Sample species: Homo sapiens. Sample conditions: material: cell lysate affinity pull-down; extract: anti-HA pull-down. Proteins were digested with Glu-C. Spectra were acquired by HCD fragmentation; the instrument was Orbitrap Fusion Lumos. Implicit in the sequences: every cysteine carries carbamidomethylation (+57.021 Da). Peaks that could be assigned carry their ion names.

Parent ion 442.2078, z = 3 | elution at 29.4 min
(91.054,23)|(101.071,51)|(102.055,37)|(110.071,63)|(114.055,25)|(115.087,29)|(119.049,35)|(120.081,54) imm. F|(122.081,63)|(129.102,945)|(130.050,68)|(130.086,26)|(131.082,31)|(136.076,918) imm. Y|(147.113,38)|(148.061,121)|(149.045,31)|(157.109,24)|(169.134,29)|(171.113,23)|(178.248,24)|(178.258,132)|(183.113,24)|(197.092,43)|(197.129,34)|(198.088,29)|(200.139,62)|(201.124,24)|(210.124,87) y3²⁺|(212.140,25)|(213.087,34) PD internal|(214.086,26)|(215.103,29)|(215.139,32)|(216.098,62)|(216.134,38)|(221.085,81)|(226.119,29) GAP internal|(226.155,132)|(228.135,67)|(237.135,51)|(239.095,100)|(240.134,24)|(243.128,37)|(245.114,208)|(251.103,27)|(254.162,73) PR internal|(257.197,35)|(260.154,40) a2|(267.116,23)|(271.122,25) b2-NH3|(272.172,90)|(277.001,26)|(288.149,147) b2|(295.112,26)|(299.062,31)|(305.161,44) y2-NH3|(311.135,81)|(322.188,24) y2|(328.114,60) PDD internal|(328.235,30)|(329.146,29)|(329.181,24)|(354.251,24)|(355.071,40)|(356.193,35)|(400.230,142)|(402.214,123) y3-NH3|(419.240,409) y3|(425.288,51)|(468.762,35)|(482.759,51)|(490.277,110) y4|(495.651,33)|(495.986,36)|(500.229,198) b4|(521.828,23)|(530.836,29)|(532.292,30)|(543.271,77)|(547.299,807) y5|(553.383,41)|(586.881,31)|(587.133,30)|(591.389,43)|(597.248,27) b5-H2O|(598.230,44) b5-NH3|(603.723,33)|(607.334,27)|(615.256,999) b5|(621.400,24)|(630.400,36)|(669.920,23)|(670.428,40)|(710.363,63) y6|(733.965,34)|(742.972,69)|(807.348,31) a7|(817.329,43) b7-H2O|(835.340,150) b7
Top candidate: RMPDDYGAPRF [99%]
Mods: none
Chemical formula: C58H85N17O17S
Precursor error: -1.1 ppm
Backbone bonds with an ion: 7 of 10
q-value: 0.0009
Protein: rRNA-processing protein FCF1 homolog (FCF1, Q9Y324)
Residues: 188-198
Order taken from the database: R1-M2, P3-D4, R10-F11